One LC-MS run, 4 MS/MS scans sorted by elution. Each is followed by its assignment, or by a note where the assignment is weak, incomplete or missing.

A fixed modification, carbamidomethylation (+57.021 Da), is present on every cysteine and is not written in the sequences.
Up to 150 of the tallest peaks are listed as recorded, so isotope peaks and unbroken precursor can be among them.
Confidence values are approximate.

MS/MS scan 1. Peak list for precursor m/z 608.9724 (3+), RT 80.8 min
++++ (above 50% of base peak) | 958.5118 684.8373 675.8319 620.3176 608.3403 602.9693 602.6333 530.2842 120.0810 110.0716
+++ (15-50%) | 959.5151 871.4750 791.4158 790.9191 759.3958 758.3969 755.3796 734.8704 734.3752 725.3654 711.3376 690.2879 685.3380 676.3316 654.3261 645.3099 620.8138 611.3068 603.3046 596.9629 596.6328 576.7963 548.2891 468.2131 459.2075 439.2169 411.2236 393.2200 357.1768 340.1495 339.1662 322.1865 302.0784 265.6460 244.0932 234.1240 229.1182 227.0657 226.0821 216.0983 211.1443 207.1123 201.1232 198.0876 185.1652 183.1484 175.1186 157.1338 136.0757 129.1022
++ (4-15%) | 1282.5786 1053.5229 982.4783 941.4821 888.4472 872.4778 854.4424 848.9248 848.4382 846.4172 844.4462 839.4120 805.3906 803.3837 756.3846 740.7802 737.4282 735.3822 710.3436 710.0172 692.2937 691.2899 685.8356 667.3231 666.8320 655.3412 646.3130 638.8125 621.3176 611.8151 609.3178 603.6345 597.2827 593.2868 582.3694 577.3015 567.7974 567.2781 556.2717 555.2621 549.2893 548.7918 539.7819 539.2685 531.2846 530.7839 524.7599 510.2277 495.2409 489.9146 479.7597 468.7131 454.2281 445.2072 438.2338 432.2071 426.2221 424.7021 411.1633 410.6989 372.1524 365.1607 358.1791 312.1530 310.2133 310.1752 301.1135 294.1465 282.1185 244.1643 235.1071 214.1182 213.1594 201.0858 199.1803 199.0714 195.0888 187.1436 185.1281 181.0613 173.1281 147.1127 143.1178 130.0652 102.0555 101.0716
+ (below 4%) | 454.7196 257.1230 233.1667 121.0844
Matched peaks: 175.1186 y1 +R, 322.1865 y2 +F, 393.2200 y3 +A, 530.2842 y4 +H, 265.6460 y4++, 645.3099 y5 +D, 758.3969 y6 +L, 871.4750 y7 +L, 958.5118 y8 +S, 479.7597 y8++, 548.2891 y9++ +H, 576.7963 y10++ +G, 620.3176 y11++ +S, 684.8373 y12++ +E, 734.3752 y13++ +V, 489.9146 y13+++, 790.9191 y14++ +L, 848.4382 y15++ +D, 244.0932 b2 +QD, 357.1768 b3 +L, 854.4424 y7-NH3, 941.4821 y8-NH3, 539.7819 y9-NH3++, 567.7974 y10-H2O++, 611.3068 y11-H2O++, 675.8319 y12-H2O++, 725.3654 y13-H2O++, 839.4120 y15-H2O++, 226.0821 b2-H2O, 227.0657 b2-NH3, 339.1662 b3-H2O, 340.1495 b3-NH3, 438.2338 b4-H2O, 439.2169 b4-NH3, 567.2781 b5-H2O, 711.3376 b7-H2O, 424.7021 b8-H2O++, 468.2131 b9-H2O++, 524.7599 b10-H2O++, 638.8125 b12-H2O++, 101.0716 a1, 216.0983 a2, 602.6333 precursor-H2O+++, 602.9693 precursor-NH3+++, 173.1281 internal-SL-CO, 185.1652 internal-LV-CO, 195.0888 internal-GH, 201.1232 internal-SL, 213.1594 internal-LV, 229.1182 internal-DL, 282.1185 internal-SGH, 411.1633 internal-ESGH, 102.0555 immonium E, 110.0716 immonium H, 120.0810 immonium F, 121.0844 immonium F iso1, 358.1791 b3 iso1, 468.7131 b9-H2O++ iso1, 531.2846 y4 iso1, 548.7918 y9++ iso1, 549.2893 y9++ iso2, 577.3015 y10++ iso1, 603.3046 precursor-NH3+++ iso1, 603.6345 precursor-NH3+++ iso2, 620.8138 y11++ iso1, 621.3176 y11++ iso2, 646.3130 y5 iso1, 676.3316 y12-H2O++ iso1, 685.3380 y12++ iso1, 685.8356 y12++ iso2, 734.8704 y13++ iso1, 759.3958 y6 iso1, 791.4158 y14++ iso1, 872.4778 y7 iso1, 959.5151 y8 iso1
Candidate: QDLVESGHSLLDHAFR as its M+1 isotope
Confidence in the match: 99%
Calculated mass: 1822.8962 Da; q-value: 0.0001; Order not shown by the fragments: none

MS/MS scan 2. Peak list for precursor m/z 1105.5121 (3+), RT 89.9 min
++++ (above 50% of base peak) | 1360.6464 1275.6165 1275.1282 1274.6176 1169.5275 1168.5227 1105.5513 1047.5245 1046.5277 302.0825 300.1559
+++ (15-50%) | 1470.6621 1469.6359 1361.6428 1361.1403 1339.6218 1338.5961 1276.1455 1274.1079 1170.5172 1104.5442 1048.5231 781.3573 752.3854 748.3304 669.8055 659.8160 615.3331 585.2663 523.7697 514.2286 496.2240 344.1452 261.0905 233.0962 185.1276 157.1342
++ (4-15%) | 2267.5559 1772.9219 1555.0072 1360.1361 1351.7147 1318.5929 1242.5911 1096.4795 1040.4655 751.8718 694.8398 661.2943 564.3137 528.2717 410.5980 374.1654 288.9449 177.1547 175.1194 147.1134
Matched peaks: 175.1194 y1 +R, 781.3573 y7, 1338.5961 y12, 669.8055 y12++, 1469.6359 y13 +M, 1040.4655 y18++, 261.0905 b2 +EM, 1096.4795 y19-NH3++, 514.2286 b5-H2O, 661.2943 b6-H2O, 748.3304 b7-H2O, 233.0962 a2, 300.1559 internal-TTP
Candidate: EMLGTFSPQLEPYNHVMPEETTPSGM(+15.99)FAR as its M+2 isotope
Confidence in the match: 80%
Other possibilities: EMLGTFSPQ(+0.98)LEPYNHVMPEETTPSGM(+15.99)FAR as its M+1 isotope 5%
Deamidation and a 13C precursor both add about 1 Da.

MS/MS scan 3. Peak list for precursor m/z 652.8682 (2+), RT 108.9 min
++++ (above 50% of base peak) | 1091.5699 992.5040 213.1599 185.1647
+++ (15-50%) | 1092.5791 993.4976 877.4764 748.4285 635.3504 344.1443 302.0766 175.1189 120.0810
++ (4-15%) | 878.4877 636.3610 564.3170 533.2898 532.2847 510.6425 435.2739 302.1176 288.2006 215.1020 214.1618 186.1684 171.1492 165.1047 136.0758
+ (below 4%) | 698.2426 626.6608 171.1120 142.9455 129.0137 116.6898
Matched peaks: 175.1189 y1 +R, 288.2006 y2 +I, 435.2739 y3 +F, 564.3170 y4 +E, 635.3504 y5 +A, 748.4285 y6 +I, 877.4764 y7 +E, 992.5040 y8 +D, 1091.5699 y9 +V, 213.1599 b2 +LV, 185.1647 a2, 215.1020 internal-VD, 344.1443 internal-VDE, 120.0810 immonium F, 186.1684 a2 iso1, 214.1618 b2 iso1, 878.4877 y7 iso1, 1092.5791 y9 iso1
Candidate: LVVDEIAEFIR as its M+1 isotope
Confidence in the match: 99%
Calculated mass: 1302.7184 Da; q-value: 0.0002; Order not shown by the fragments: L1-V2

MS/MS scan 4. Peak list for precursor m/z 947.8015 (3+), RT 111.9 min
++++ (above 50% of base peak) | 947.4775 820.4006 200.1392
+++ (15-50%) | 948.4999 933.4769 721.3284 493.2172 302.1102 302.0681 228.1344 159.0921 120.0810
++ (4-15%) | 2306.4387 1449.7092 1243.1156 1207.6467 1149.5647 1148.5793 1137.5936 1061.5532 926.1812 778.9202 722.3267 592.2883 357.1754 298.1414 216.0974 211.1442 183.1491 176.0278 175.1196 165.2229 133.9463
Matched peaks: 175.1196 y1 +R, 493.2172 y4 +SAC, 592.2883 y5 +V, 721.3284 y6 +E, 820.4006 y7 +V, 933.4769 y8 +I, 1061.5532 y9 +Q, 1148.5793 y10 +S, 228.1344 b2 +NL, 357.1754 b3 +E, 1449.7092 b13, 200.1392 a2, 216.0974 internal-SQ, 159.0921 immonium W, 722.3267 y6 iso1
Candidate: NLEEQAAQLHMLAGWSQIVEVSACR as its M+1 isotope
Confidence in the match: 90%
Calculated mass: 2839.3745 Da; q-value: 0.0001; Order not shown by the fragments: N1-L2, E4-A13, G14-W15, S22-C24

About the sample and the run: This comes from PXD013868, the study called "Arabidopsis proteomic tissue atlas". Sample species: Arabidopsis thaliana. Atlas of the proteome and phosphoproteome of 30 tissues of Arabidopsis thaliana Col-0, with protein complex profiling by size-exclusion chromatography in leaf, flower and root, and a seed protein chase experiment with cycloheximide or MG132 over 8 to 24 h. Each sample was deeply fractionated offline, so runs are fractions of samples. Sample conditions: strain: Columbia-0; genotype: wild type. Enzyme: trypsin. For these measurements the instrument was Q Exactive HF and fragmentation was done by HCD.